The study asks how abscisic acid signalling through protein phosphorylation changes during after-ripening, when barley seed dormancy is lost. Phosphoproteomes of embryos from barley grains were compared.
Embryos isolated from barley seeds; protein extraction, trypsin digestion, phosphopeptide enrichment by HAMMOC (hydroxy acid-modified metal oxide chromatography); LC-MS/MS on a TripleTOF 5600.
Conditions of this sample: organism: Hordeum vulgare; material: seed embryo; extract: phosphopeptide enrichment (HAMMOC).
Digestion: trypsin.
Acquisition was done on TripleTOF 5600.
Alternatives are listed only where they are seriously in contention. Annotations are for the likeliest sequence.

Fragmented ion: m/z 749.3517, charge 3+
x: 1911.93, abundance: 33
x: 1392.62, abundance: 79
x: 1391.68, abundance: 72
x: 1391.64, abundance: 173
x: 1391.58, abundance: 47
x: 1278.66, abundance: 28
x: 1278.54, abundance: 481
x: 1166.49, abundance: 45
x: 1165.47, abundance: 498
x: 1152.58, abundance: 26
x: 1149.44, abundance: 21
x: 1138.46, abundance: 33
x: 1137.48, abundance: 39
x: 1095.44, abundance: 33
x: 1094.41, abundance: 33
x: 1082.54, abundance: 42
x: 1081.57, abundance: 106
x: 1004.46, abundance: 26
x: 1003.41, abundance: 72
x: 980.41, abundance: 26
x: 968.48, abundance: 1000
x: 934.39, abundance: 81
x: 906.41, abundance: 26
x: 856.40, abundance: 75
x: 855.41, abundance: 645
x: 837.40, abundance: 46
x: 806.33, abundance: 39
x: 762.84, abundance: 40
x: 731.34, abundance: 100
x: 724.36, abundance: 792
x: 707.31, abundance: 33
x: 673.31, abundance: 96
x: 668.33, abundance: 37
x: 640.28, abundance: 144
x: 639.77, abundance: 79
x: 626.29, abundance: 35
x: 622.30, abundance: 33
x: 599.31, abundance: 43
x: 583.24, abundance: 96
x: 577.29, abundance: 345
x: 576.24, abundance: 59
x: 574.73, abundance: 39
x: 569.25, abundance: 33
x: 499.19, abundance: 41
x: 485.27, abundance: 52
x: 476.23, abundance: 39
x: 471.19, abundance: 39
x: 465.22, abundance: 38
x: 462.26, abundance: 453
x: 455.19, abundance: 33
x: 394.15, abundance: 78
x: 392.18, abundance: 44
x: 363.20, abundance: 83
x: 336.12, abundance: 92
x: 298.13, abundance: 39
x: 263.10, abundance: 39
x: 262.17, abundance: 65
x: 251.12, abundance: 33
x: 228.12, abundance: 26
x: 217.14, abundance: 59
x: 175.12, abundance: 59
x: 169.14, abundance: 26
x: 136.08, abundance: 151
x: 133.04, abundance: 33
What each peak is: imm. C(cam) at 133.04, imm. Y at 136.08, y1 at 175.12, FD internal at 263.10, b3 at 336.12, y3 at 363.20, y4 at 462.26, y8-NH3^2 at 476.23, b4 at 499.19, b10-NH3^2 at 574.73, y5 at 577.29, b10^2 at 583.24, b11^2 at 639.77, y6 at 724.36, b7 at 806.33, y7-H2O at 837.40, y7 at 855.41, b8 at 934.39, y8 at 968.48, y9 at 1081.57, a10 at 1137.48, y10 at 1152.58, b10 at 1165.47, b11 at 1278.54, b12 at 1391.64
Candidate sequences:
1. DGYYIHGQC(cam)AIIMFDVTSR: high
Modifications: carbamidomethylation on C9
Monoisotopic mass: 2245.0296 Da
Precursor mass error: +1.6 ppm
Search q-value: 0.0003